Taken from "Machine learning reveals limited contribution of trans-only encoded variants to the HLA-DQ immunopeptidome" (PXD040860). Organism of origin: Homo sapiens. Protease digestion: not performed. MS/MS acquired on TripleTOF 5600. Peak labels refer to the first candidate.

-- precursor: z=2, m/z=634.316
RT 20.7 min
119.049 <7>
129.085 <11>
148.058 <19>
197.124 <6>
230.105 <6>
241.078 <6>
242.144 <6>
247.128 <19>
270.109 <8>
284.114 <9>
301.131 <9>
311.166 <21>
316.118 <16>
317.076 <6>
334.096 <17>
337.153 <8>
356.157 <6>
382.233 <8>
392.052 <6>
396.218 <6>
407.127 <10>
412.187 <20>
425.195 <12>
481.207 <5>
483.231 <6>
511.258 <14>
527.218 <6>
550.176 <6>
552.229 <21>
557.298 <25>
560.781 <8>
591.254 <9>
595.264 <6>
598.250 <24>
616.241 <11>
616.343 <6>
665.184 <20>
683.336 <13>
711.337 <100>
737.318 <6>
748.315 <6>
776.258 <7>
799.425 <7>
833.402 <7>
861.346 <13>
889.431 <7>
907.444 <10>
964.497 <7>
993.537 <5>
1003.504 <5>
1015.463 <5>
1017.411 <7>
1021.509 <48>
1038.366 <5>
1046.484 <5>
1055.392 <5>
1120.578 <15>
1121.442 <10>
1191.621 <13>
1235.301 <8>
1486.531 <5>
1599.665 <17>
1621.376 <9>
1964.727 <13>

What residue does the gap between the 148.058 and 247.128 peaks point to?
Gap 99.070: valine (V), residue mass 99.068.

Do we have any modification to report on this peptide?
No reportable modification.

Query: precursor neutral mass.
The value is 1266.617 Da, the product of (m/z − 1.00728) and 2.

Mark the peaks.
148.058 -> y_1, 247.128 -> y_2, 270.109 -> b_3, 412.187 -> int. PGEQ, 483.231 -> int. PGEQA, 527.218 -> b_5, 557.298 -> y_6, 598.250 -> b_6, 683.336 -> a_7, 711.337 -> b_7, 889.431 -> b_9-H2O, 907.444 -> b_9, 964.497 -> b_10, 1003.504 -> b_11-H2O, 1021.509 -> b_11, 1120.578 -> b_12

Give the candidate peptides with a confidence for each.
DPGEQALPVGGVE
Reliability: almost certain
Lower-ranked matches: nothing close

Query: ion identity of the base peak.
m/z 711.337 is b_7: the first 7 residues (DPGEQAL), charge 1+.

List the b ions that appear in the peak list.
b3, b5, b6, b7, b9, b10, b11 and b12.